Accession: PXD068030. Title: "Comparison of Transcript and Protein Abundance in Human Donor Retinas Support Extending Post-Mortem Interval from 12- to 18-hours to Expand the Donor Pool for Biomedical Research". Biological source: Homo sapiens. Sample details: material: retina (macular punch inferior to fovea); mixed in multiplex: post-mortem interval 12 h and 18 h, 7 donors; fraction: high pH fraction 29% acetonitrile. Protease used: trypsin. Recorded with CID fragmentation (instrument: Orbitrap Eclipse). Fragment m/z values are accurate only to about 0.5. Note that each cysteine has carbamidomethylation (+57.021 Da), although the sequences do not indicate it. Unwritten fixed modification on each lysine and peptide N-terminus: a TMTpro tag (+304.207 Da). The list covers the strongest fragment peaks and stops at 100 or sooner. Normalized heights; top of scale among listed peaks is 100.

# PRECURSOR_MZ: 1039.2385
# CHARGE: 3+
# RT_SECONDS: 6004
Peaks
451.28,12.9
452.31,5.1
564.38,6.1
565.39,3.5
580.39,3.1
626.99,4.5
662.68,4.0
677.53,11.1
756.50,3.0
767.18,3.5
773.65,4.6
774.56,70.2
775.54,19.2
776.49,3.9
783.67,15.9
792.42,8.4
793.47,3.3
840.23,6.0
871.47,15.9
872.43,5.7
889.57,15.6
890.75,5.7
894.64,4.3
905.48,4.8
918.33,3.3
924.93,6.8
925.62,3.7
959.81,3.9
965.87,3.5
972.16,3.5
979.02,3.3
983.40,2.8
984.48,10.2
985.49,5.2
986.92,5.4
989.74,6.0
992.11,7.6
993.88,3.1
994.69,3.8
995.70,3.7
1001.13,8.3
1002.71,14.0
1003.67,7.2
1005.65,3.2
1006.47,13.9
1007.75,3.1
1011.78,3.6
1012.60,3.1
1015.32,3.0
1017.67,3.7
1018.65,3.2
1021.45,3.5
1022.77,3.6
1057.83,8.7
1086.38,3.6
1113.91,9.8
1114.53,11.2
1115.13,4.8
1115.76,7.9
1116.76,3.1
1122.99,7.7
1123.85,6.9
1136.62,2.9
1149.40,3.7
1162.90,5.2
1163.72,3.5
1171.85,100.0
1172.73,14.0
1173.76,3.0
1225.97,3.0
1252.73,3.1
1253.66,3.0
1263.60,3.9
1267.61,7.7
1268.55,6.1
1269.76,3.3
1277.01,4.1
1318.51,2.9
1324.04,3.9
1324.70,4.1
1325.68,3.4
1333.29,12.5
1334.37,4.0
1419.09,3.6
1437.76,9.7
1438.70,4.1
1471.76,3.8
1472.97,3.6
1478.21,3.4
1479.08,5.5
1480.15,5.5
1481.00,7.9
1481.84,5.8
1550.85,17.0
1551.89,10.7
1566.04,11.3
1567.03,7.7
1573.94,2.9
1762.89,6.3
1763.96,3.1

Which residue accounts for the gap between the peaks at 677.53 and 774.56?
The difference is 97.03, which corresponds to proline (P), residue mass 97.05.

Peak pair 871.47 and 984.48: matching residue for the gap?
A residue mass of 113.08, that of leucine or isoleucine (L/I), matches the observed gap of 113.01.

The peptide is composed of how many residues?
23 amino acid residues.

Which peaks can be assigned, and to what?
y(1) +K 451.28; y(2) +L 564.38; y(3) +L 677.53; y(4) +P 774.56; y(5) +D 889.57; y(6) +L 1002.71; y(11) 1566.04; y(11)^2 783.67; y(12)^2 +L 840.23; y(15)^2 +EGI 989.74; b(5) 871.47; b(6) +L 984.48; b(9) +GPE 1267.61; b(11) +GI 1437.76; b(12) +L 1550.85; b(14) +PD 1762.89; b(16)^2 +TH 1001.13; b(18)^2 +LL 1113.91; b(19)^2 +D 1171.85; b(17)^2 or y(17)-H2O^2 1057.83; y(4) M+1 775.54; b(5) M+1 872.43; y(5) M+1 890.75; b(6) M+1 985.49; y(6) M+1 1003.67; b(9) M+1 1268.55; b(11) M+1 1438.70; b(12) M+1 1551.89; y(11) M+1 1567.03; b(14) M+1 1763.96

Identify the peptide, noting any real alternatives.
FCSGDLGPEGILPDTHLLDPLLK
Assignment confidence: 0.99
Alternatives: none close

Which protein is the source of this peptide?
Long-chain fatty acid transport protein 1 (SLC27A1, Q6PCB7), residues 203 to 225.

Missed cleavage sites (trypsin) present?
Missed cleavages: none.